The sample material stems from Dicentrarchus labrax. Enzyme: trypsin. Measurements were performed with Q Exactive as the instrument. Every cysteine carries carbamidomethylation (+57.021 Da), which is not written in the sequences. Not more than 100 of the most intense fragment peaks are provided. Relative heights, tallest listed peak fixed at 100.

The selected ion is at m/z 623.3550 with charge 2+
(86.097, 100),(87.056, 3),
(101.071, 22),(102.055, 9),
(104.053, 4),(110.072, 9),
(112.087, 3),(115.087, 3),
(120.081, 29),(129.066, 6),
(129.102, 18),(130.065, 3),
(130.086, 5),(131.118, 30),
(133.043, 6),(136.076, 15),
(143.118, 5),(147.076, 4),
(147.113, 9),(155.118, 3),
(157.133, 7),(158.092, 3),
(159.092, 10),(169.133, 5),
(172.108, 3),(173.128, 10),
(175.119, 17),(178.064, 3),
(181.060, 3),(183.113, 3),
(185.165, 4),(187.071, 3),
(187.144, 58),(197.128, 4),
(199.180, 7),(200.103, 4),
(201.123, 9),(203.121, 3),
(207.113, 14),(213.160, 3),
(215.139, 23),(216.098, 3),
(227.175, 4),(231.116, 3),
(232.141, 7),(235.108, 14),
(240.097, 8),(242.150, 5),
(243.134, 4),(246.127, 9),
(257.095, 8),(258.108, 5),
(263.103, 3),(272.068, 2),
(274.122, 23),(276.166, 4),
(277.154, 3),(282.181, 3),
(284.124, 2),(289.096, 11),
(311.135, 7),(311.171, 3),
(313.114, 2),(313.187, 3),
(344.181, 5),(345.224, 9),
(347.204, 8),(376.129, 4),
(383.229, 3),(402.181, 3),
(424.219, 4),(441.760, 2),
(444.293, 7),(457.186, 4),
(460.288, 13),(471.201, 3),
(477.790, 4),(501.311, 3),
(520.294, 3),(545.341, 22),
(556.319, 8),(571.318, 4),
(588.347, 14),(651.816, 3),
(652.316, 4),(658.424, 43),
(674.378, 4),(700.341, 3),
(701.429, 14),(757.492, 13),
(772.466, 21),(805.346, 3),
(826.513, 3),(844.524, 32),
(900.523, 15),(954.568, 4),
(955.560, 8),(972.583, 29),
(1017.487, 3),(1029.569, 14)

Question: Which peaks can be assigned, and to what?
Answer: {"175.119": "y1 +R", "232.141": "y2 +G", "345.224": "y3 +L", "444.293": "y4 +V", "545.341": "y5 +T", "658.424": "y6 +L", "757.492": "y7 +V", "844.524": "y8 +S", "972.583": "y9 +Q", "274.122": "b2 +LC", "402.181": "b3 +Q", "158.092": "y1-NH3", "826.513": "y8-H2O", "954.568": "y9-H2O", "955.560": "y9-NH3", "477.790": "y9-H2O++", "471.201": "b4-H2O", "246.127": "a2", "376.129": "int(CQS)", "86.097": "immonium L/I", "101.071": "immonium Q", "112.087": "immonium R-NH3", "133.043": "immonium C(cam)"}

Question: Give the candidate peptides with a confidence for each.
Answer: LCQSVLTVLGR - near certain